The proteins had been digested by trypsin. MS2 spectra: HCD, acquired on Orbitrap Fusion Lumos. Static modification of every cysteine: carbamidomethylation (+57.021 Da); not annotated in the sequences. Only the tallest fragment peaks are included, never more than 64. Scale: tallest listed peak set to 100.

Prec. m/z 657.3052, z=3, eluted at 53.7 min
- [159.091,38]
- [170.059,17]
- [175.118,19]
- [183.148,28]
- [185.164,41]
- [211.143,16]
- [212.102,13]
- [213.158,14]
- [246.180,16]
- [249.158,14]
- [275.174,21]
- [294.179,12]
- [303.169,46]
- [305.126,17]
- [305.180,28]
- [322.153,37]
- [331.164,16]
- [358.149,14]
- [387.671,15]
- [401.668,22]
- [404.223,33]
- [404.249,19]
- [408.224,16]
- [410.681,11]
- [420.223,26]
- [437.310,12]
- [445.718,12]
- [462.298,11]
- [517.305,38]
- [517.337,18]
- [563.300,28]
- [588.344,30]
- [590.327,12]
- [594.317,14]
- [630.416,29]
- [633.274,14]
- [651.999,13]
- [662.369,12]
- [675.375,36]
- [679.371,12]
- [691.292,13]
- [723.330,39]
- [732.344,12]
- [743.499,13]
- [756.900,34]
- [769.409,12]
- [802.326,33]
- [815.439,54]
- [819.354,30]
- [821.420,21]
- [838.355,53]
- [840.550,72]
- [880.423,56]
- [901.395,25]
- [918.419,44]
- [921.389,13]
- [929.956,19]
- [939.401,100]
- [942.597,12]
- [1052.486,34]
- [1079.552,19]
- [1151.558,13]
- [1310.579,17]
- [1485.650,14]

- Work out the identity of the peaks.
  m/z 246.180: y2 +VK
m/z 563.300: y5 +STE
m/z 723.330: y6 +C
m/z 838.355: y7 +D
m/z 939.401: y8 +T
m/z 1052.486: y9 +L
m/z 1151.558: y10 +V
m/z 691.292: b5
m/z 819.354: b6 +Q
m/z 918.419: b7 +V
m/z 410.681: y7-18^2
m/z 921.389: y8-18
m/z 802.326: b6-17
m/z 401.668: b6-17^2
m/z 901.395: b7-17
m/z 322.153: a2
m/z 358.149: internal-YGH
m/z 159.091: imm. W

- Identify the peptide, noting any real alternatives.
  WYGHFQVLTDCSTEVK
Confidence: firm, 99%
Also possible: none found

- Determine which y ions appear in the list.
  y2, y5, y6, y7, y8, y9 and y10.

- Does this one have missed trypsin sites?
  No missed sites.